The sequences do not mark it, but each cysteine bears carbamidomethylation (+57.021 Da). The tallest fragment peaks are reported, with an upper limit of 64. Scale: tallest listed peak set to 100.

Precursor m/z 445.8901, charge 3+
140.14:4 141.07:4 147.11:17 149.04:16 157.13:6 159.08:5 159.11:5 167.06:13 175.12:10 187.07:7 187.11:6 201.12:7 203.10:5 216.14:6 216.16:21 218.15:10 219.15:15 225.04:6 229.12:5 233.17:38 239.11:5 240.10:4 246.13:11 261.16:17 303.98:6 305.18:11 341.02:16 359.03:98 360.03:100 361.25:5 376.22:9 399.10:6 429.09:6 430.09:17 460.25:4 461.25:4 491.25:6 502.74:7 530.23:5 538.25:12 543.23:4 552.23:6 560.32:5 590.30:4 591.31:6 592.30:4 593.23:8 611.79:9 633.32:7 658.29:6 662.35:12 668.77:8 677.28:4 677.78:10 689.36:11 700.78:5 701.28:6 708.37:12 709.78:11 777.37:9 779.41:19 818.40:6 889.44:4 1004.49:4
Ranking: {"LFADAEEEQKR": "almost certain"}
Theoretical neutral mass: 1334.6466 Da; Error: +1.4 ppm; Explained intensity: 17%; Backbone bonds with an ion: 9 of 10; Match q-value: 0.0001; Measured neutral mass: 1334.648 Da
Ions assigned: 175.12 is y1; 216.14 is y3^2+; 560.32 is y4; 689.36 is y5; 818.40 is y6; 889.44 is y7; 502.74 is y8^2+; 538.25 is y9^2+; 611.79 is y10^2+; 261.16 is b2; 233.17 is a2

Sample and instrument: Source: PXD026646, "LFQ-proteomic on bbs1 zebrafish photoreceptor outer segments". Sample species: Danio rerio. Sample details: material: photoreceptor outer segments (retina); genotype: bbs1 knockout; time: adult, 5 months; extract: sucrose gradient enriched outer segments. Proteolysis: trypsin. MS/MS on Q Exactive HF, fragmentation by HCD.